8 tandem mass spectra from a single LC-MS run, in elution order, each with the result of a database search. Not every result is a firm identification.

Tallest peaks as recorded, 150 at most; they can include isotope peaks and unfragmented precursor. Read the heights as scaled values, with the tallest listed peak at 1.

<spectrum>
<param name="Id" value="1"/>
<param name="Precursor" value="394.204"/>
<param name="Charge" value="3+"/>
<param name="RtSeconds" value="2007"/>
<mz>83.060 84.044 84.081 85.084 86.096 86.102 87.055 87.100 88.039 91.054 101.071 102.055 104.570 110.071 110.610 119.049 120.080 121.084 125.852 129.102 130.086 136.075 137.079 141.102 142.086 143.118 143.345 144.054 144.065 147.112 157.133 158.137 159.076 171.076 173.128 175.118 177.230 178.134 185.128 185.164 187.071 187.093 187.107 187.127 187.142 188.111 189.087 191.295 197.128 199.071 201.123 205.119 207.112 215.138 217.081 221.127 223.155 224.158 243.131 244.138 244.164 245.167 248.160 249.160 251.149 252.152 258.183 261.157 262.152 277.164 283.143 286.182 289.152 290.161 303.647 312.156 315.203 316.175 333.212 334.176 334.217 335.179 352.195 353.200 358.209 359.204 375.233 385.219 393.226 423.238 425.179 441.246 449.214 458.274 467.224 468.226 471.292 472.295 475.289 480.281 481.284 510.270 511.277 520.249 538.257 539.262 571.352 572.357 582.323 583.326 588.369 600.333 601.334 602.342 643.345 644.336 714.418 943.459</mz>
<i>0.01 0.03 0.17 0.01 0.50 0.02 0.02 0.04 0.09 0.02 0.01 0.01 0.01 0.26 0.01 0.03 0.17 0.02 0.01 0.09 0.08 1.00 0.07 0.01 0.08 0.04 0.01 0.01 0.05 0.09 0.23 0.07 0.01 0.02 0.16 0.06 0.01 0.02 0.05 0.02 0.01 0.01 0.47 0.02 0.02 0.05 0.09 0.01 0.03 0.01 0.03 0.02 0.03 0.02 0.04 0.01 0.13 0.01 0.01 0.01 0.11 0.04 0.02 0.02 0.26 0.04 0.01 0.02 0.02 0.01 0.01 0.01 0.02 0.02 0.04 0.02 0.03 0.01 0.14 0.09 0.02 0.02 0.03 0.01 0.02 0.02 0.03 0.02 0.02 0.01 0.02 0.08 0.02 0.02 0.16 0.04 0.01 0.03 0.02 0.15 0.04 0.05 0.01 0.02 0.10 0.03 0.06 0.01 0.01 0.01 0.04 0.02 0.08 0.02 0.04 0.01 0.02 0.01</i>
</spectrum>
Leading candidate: HLTDAYFK(+58.01)K
Confidence: 0.75
Matched peaks: immonium Y (136.075), immonium L/I (86.096), immonium H (110.071), b2 (251.149), immonium K-17 (84.081), immonium F (120.080), b4 (467.224), y3 (480.281), y2 (333.212), a2 (223.155), b5 (538.257), y1 (147.112), FK(+58.01) internal (334.176), TD-28 internal (189.087), y1-18 (129.102), immonium D (88.039), y1-17 (130.086), immonium Y 13C (137.079), immonium L/I 13C (87.100), y4 (643.345), TD internal (217.081), b2 13C (252.152), b4 13C (468.226), y3 13C (481.284), b5 13C (539.262), b3 (352.195), y2-18 (315.203), LT-18 internal (197.128), b4-18 (449.214), b5-18 (520.249), LT-28 internal (187.142), y2 13C (334.217), LT internal (215.138), FK(+58.01) internal 13C (335.179), immonium F 13C (121.084), a2 13C (224.158), TD-18 internal (199.071), DA-28 internal (159.076), b3 13C (353.200), immonium K-17 13C (85.084), DA internal (187.071)

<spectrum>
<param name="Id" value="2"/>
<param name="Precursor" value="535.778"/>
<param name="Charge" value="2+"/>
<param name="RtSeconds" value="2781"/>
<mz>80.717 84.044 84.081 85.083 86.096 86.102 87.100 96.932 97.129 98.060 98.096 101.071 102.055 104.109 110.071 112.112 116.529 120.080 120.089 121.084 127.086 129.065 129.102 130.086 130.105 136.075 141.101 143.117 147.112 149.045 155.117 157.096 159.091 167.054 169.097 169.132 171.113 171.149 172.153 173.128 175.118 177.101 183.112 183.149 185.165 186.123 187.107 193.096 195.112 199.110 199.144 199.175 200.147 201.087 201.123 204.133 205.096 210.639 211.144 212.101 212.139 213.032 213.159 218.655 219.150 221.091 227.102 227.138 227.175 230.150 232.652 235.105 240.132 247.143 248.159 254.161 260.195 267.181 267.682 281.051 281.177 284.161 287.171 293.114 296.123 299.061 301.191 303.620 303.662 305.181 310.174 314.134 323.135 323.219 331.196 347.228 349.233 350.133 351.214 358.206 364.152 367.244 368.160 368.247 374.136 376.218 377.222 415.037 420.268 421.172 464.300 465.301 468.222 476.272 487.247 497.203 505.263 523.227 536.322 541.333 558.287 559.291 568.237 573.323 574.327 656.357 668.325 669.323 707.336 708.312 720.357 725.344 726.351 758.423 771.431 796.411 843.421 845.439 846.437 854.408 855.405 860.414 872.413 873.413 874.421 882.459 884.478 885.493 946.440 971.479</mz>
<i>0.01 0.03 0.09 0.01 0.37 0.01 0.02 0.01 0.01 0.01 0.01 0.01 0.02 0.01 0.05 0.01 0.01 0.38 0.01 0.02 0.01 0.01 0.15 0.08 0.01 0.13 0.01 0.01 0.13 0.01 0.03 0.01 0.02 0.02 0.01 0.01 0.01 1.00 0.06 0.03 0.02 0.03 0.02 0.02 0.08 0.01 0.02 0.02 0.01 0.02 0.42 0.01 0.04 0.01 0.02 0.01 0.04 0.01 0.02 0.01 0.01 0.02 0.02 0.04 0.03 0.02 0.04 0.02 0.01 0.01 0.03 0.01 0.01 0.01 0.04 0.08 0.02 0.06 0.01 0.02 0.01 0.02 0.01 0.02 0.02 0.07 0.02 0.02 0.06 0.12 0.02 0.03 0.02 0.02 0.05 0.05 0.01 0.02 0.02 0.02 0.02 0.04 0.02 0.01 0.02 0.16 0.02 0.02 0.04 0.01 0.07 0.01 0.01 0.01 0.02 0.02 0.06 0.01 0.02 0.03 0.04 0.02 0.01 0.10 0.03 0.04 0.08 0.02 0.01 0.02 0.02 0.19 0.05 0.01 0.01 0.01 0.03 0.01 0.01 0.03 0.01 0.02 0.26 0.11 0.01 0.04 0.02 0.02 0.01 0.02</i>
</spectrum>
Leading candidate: VVFGYEAGTK
Confidence: 0.99
Explained intensity: 61% | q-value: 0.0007 | Order not fixed by the main ion series: none
Matched peaks: a2 (171.149), b2 (199.144), immonium F (120.080), y8 (872.413), y7 (725.344), y4 (376.218), y1-18 (129.102), immonium Y (136.075), y1 (147.112), y3 (305.181), y8 13C (873.413), immonium K-17 (84.081), y1-17 (130.086), y6 (668.325), a2 13C (172.153), y5 (505.263), y7 13C (726.351), FG internal (205.096), b2 13C (200.147), y2 (248.159), VF-28 internal (219.150), FG-28 internal (177.101), immonium E-18 (84.044), y8-18 (854.408), y6 13C (669.323), y4 13C (377.222), GYE internal (350.133), YE internal (293.114), FGY internal (368.160), immonium F 13C (121.084), FGYE internal (497.203), GY internal (221.091), y5-18 (487.247), immonium E (102.055), y4-18 (358.206), YEA internal (364.152), GY-28 internal (193.096), y9 (971.479), y7-17 (708.312), y2-18 (230.150), y3-18 (287.171), y1-18 13C (130.105), AG-28 internal (101.071), y8-18 13C (855.405), y7-18 (707.336), y8 13C2 (874.421), VF internal (247.143), EA internal (201.087), GYEA internal (421.172), AG internal (129.065), immonium K-17 13C (85.083)

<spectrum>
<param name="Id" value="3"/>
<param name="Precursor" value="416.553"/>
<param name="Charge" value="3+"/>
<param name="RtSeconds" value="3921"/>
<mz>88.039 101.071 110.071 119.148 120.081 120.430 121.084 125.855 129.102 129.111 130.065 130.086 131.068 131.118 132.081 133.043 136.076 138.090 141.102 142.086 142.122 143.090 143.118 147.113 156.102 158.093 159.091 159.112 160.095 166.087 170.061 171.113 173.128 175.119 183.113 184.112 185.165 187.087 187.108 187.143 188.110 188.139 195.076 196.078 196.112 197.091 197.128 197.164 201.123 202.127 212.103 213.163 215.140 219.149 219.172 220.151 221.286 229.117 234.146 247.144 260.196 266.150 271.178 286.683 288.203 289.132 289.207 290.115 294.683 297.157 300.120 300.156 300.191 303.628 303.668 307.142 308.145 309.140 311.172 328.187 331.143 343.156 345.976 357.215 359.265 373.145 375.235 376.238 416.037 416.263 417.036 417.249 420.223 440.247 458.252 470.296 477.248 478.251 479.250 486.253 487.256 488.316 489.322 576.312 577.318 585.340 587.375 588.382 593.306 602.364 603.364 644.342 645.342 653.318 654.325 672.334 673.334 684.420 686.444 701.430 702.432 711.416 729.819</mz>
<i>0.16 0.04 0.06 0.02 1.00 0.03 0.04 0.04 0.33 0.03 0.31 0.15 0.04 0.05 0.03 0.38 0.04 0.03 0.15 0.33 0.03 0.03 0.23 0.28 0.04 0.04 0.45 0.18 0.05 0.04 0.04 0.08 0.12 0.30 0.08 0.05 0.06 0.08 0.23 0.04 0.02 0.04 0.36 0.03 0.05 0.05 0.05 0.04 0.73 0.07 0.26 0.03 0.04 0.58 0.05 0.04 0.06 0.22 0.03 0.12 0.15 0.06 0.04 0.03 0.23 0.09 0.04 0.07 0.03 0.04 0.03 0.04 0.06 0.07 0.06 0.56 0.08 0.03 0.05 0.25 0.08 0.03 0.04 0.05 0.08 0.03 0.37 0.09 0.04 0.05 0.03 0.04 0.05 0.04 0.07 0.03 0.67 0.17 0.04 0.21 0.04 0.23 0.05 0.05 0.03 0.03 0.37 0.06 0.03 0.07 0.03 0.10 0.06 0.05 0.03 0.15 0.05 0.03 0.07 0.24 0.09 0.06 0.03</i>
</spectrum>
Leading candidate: K(+58.01)LGEWVGLC(+57.02)K
Confidence: 0.75
Matched peaks: y4 (477.248), y2 (307.142), immonium W (159.091), immonium C(cam) (133.043), b2-17^2+ (142.086), y1-18 (129.102), y1 (147.113), b4 (486.253), a1 (159.112), y4 13C (478.251), b5 (672.334), y1-17 (130.086), a5 (644.342), y2-18 (289.132), GLC(+57.02) internal (331.143), y2 13C (308.145), y2-17 (290.115), b2 (300.191), a5 13C (645.342), y5 (576.312), y3 (420.223), b3 (357.215), immonium W 13C (160.095), b5 13C (673.334), b4 13C (487.256), LGE internal (300.156), y5 13C (577.318)

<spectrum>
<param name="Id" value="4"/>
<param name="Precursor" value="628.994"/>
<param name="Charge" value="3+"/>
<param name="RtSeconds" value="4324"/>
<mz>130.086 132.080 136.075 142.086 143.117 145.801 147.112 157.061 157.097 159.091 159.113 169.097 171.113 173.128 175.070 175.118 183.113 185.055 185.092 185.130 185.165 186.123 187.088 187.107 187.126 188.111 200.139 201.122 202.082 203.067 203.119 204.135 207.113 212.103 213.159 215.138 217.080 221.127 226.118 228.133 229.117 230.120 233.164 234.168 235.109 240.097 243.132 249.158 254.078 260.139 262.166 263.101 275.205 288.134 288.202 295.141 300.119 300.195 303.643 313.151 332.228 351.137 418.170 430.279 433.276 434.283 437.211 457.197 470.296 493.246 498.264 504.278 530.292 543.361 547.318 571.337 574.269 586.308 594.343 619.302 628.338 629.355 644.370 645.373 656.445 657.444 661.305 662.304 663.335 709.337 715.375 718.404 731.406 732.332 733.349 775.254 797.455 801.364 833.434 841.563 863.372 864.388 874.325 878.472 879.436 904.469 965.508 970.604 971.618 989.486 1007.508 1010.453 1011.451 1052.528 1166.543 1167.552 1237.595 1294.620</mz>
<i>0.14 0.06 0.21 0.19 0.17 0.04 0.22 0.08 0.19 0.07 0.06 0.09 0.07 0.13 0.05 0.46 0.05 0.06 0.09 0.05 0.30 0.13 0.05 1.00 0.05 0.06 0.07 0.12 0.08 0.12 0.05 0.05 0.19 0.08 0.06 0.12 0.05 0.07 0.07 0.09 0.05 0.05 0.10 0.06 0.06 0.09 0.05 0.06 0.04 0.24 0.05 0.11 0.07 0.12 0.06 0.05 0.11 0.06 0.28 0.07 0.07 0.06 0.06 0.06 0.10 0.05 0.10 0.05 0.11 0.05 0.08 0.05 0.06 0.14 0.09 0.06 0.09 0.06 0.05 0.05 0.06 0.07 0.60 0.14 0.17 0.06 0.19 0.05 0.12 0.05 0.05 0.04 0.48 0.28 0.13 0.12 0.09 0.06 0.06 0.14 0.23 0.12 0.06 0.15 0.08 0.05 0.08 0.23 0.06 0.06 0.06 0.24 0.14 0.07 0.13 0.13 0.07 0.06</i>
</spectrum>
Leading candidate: GLK(+58.01)LTFDSSFSPNTGKK
Confidence: 0.70
Matched peaks: y6 (644.370), y7 (731.406), y1 (147.112), b12-17^2+ (661.305), a2 (143.117), y8 (878.472), y1-17 (130.086), y6 13C (645.373), y11 (1167.552), b4 (470.296), y4 (433.276), y5 (547.318), y9 (965.508), PNTGK internal (498.264), PNT internal (313.151), b2 (171.113), y3 (332.228), y2 (275.205), y10 (1052.528), b7 (833.434), b9 (1007.508), y5-17 (530.292), b9-18 (989.486), b5 (571.337), PNT-18 internal (295.141), y4 13C (434.283), b6 (718.404)

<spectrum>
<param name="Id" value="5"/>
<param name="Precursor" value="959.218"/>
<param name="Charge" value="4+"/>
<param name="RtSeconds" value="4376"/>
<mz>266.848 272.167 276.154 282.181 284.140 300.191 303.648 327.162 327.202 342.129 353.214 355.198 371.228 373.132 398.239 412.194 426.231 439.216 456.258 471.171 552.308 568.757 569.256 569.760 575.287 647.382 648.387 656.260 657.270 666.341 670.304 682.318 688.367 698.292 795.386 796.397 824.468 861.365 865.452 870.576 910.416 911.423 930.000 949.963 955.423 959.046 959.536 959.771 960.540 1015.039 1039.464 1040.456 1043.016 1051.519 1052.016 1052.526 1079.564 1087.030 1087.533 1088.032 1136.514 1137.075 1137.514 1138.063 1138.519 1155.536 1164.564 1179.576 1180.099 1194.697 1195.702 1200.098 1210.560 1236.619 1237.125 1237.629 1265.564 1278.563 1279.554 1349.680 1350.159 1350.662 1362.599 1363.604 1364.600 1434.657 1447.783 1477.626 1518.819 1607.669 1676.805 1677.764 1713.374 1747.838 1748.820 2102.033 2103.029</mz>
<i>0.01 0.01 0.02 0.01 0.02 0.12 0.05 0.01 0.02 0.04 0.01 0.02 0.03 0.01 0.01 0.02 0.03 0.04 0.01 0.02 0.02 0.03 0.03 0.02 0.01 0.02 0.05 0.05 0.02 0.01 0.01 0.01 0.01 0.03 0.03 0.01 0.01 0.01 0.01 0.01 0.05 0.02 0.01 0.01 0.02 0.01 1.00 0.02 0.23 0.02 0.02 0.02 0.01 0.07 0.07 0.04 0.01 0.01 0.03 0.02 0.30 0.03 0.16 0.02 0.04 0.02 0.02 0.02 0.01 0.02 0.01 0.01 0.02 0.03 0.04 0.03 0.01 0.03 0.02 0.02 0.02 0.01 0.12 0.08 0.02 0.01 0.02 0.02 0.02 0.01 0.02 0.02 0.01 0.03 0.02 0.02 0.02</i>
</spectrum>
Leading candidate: TVVAPSAVAGK(+57.02)RPPEPTTPWQEDPEPEDENLYEK
Confidence: 0.35
Matched peaks: y9 (1136.514), y9 13C (1137.514), b3 (300.191), y11 (1362.599), y11 13C (1363.604), y7 (910.416), y9 13C2 (1138.519), EDP internal (342.129), b23^2+ 13C (1237.125), y3 (439.216), y9^2+ (568.757), b23^2+ 13C2 (1237.629), y9^2+ 13C (569.256), y6 (795.386), PSAVA internal (426.231), b4 (371.228), b23^2+ (1236.619), y11 13C2 (1364.600), y8 (1039.464), y7 13C (911.423), PW internal (284.140), y2 (276.154), VAPS internal (355.198), b25^2+ (1349.680), PWQ internal (412.194), y12 (1477.626), EDPE internal (471.171), y9^2+ 13C2 (569.760), y4 (552.308), b12 (1194.697), b12 13C (1195.702), y5 (666.341), b4-18 (353.214), QED internal (373.132), y10 (1265.564), b3-18 (282.181)

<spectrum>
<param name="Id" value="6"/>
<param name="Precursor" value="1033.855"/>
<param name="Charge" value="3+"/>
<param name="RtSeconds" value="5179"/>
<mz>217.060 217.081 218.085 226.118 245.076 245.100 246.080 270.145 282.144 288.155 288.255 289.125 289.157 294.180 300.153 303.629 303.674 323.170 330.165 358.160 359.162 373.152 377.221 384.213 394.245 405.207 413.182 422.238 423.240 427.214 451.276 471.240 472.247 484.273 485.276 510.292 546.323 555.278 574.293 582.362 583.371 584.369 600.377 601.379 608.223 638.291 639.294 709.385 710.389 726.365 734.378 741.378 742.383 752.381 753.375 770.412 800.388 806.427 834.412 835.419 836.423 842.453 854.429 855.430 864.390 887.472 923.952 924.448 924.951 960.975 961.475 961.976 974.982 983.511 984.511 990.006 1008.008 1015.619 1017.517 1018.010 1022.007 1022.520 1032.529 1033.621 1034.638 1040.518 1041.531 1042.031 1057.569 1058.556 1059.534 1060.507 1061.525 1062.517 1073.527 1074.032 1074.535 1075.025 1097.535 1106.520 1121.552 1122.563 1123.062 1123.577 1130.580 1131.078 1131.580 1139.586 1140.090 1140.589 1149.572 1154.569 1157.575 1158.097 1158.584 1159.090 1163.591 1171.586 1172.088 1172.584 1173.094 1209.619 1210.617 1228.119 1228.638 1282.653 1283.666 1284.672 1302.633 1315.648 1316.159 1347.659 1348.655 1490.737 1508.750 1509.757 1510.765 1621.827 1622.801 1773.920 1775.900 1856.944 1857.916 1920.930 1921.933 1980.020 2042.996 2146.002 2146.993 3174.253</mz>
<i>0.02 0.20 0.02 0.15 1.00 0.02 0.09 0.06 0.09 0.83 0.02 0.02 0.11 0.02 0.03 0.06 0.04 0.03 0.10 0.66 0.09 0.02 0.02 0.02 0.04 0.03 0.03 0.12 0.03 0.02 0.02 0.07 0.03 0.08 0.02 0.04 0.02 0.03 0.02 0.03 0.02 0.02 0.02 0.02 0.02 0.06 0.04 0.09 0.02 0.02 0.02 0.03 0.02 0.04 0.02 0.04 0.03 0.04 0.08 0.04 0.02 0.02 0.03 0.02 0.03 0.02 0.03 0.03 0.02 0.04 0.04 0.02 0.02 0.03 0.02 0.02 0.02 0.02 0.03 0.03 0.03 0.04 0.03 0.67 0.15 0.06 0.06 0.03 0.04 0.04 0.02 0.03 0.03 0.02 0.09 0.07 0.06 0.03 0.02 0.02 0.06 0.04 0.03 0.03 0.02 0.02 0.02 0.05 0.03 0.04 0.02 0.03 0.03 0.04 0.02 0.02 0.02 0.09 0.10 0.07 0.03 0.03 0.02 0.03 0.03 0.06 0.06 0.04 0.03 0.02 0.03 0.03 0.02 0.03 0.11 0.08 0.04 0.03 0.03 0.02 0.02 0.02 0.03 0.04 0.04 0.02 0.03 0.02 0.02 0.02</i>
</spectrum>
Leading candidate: DEILPTTPISEQKGGK(+58.01)PEPPAM(+15.99)PQPVPTA
Confidence: 0.20
Alternatives: DEILPTTPISEQK(+58.01)GGKPEPPAM(+15.99)PQPVPTA - 0.20
Matched peaks, taking the likeliest candidate: b2 (245.076), y3 (288.155), b3 (358.160), a2 (217.081), PQ internal (226.118), PQPV internal (422.238), y3 13C (289.157), a3 (330.165), y7 (709.385), b2 13C (246.080), PTT-18 internal (282.144), b3 13C (359.162), y5 (484.273), b4 (471.240), y3-18 (270.145), PPAM(+15.99)PQ internal (638.291), y11 (1121.552), y13-64 (1283.666), PPAM(+15.99)PQ internal 13C (639.294), y13-64 13C (1284.672), y11 13C (1122.563), PTTPI internal (510.292), y11-64 (1057.569), b7-18 (752.381), y20^2+ (1060.507), PTT internal (300.153), b4 13C (472.247), y13 (1347.659), PQP internal (323.170), PQPV internal 13C (423.240), PPAM(+15.99) internal (413.182), PISEQ internal (555.278), y19-18^2+ (1008.008), PISE internal (427.214), y17 (1775.900), y5 13C (485.276), a2 13C (218.085), y7 13C (710.389), b18^2+ (990.006), y13 13C (1348.655), PVP internal (294.180), M(+15.99)PQ internal (373.152)

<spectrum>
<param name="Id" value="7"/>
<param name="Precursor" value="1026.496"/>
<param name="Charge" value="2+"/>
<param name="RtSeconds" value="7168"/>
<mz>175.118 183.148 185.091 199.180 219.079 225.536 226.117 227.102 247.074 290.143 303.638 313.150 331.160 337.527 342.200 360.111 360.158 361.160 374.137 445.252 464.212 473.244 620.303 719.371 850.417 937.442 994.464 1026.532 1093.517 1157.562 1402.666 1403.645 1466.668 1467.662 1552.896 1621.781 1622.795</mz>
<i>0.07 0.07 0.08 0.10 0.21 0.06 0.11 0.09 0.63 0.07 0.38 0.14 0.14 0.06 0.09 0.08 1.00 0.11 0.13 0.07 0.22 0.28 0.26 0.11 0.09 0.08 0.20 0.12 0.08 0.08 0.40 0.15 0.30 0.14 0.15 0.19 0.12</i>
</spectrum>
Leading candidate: DMIILPEM(+15.99)VGSMVGVYN(-17.03)GK
Confidence: 0.70
Matched peaks: b3 (360.158), b2 (247.074), y14-64 (1402.666), y14 (1466.668), b4 (473.244), y6 (620.303), y4 (464.212), a2 (219.079), y10 (994.464), y14 13C (1467.662), PEM(+15.99) internal (374.137), b3 13C (361.160), y7 (719.371), y8 (850.417), PE internal (227.102), y9 (937.442)

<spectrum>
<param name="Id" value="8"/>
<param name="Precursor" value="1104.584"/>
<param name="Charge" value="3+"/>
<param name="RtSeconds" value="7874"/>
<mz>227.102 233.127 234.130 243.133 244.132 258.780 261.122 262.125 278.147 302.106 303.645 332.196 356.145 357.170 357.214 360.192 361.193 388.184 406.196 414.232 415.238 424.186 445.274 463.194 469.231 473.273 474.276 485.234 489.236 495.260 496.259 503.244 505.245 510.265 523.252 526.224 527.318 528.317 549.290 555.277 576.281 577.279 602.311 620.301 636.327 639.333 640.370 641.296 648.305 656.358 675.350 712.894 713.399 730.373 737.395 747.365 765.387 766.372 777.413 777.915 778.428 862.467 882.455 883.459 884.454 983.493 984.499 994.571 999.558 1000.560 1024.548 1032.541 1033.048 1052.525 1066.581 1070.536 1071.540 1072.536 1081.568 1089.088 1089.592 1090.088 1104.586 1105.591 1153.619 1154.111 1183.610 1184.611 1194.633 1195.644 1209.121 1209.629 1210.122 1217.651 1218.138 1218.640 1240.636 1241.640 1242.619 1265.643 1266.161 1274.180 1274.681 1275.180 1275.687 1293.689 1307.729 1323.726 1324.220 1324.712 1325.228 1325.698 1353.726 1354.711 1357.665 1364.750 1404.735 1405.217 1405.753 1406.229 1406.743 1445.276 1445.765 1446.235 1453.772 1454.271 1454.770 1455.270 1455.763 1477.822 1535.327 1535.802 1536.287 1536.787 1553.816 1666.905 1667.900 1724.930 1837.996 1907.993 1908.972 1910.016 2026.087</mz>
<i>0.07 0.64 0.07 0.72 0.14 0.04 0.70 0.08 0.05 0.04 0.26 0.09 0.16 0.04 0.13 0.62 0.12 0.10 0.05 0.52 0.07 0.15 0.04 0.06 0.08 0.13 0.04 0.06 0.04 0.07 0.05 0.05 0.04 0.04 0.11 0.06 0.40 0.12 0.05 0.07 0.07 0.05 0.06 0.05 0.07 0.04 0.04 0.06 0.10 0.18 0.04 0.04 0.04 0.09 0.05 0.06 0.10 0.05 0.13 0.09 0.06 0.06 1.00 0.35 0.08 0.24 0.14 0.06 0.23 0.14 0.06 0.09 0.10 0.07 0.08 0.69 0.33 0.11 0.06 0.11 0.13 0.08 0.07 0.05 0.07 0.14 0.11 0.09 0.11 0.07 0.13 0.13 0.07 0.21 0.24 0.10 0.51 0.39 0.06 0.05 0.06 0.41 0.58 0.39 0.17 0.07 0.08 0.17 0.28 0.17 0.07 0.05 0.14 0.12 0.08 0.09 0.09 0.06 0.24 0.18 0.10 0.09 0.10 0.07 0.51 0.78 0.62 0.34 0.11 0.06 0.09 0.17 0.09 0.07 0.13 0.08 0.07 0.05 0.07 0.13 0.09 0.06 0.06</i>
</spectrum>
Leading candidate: EIYPYVIQELRPTLNELGISTPEELGLD(-18.01)K
Confidence: 0.90
Explained intensity: 74% | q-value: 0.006 | Order not fixed by the main ion series: E1-I2, P12-E16, P22-E23, D28-K29
Matched peaks: y8 (882.455), y26^2+ 13C (1454.271), b2 (243.133), YP internal (261.122), y10 (1070.536), YP-28 internal (233.127), y26^2+ 13C2 (1454.770), PYV internal (360.192), y23^2+ 13C (1274.681), y4 (414.232), y12 (1240.636), y26^2+ (1453.772), y23^2+ (1274.180), y5 (527.318), y12 13C (1241.640), y23^2+ 13C2 (1275.180), y8 13C (883.459), y26^2+ 13C3 (1455.270), y10 13C (1071.540), y24^2+ 13C (1324.220), y9 (983.493), y22^2+ (1217.651), y6 (656.358), y24^2+ (1323.726), y24^2+ 13C2 (1324.712), y23^2+ 13C3 (1275.687), PEE internal (356.145), YPY internal (424.186), y9 13C (984.499), y13 (1353.726), y2 (244.132), y21^2+ 13C (1154.111), y22-17^2+ 13C (1209.629), PYVI internal (473.273), y22-17^2+ (1209.121), y18 (1907.993), y20^2+ 13C (1089.592), y3 (357.214), PYV internal 13C (361.193), y5 13C (528.317), y10 13C2 (1072.536), YPYV internal (523.252), y11 (1183.610), y20^2+ (1089.088), b3-18 (388.184), b6 (765.387), b5-18 (648.305), y19^2+ 13C (1033.048), b11 (1404.735), y27^2+ (1535.327), y19^2+ (1032.541), y11 13C (1184.611), PYVIQE internal (730.373), y26-17^2+ (1445.276), y20^2+ 13C2 (1090.088), PEEL internal (469.231), y8 13C2 (884.454), YP internal 13C (262.125), y10-18 (1052.525), y2-17 (227.102), precursor^3+ (1104.586), y21^2+ (1153.619), YP-28 internal 13C (234.130), y4 13C (415.238), y22-17^2+ 13C2 (1210.122), PTLNE internal (555.277), b6-18 (747.365), b4-18 (485.234), b3 (406.196), b4 (503.244), y6-17 (639.333), PYVI internal 13C (474.276)

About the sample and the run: The study covers Caenorhabditis elegans and Homo sapiens. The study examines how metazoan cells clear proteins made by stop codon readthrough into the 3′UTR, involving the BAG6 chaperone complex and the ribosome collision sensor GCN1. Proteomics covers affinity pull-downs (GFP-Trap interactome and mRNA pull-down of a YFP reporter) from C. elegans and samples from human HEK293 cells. The proteins were cleaved with trypsin. Fragmentation by HCD; spectra measured on Q Exactive HF.